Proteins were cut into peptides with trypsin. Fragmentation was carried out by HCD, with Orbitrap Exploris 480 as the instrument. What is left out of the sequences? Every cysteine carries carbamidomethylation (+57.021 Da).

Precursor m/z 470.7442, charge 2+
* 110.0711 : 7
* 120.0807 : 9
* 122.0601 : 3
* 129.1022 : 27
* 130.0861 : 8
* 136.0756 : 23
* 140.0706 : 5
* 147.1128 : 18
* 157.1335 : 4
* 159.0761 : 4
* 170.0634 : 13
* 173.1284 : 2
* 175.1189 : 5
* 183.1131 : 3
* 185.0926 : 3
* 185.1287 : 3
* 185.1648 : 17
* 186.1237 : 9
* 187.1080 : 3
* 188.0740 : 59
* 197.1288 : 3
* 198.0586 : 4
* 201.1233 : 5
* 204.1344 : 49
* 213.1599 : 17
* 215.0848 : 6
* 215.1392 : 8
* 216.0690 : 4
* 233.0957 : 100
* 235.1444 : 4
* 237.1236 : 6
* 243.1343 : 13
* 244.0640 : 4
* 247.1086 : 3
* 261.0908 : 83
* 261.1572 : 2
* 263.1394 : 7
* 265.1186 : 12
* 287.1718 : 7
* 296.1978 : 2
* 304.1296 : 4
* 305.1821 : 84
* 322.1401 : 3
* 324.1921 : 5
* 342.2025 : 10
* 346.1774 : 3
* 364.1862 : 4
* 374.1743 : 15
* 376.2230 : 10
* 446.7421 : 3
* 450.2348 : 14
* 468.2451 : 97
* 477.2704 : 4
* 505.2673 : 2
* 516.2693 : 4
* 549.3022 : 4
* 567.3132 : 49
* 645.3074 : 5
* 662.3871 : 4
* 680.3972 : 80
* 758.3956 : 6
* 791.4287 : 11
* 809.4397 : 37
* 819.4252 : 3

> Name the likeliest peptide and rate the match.
MELVYTGK [99%]

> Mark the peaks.
129.1022 y1-H2O, 130.0861 y1-NH3, 136.0756 Y immonium, 147.1128 y1, 159.0761 int TG, 185.1648 int LV-CO, 186.1237 y2-H2O, 187.1080 y2-NH3, 204.1344 y2, 213.1599 int LV, 215.1392 int EL-CO, 233.0957 a2, 235.1444 int VY-CO, 237.1236 int YT-CO, 243.1343 int EL, 247.1086 int YT-H2O, 261.0908 b2, 263.1394 int VY, 265.1186 int YT, 287.1718 y3-H2O, 304.1296 int YTG-H2O, 305.1821 y3, 322.1401 int YTG, 324.1921 int ELV-H2O, 342.2025 int ELV, 346.1774 a3, 364.1862 int VYT, 374.1743 b3, 376.2230 int LVY, 450.2348 y4-H2O, 468.2451 y4, 477.2704 int LVYT, 505.2673 int ELVY, 549.3022 y5-H2O, 567.3132 y5, 662.3871 y6-H2O, 680.3972 y6, 791.4287 y7-H2O, 809.4397 y7

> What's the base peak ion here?
m/z 233.0957: a2, the first 2 residues (ME), charge 1+, minus CO.

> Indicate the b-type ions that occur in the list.
b2 and b3.

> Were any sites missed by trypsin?
Count: 0.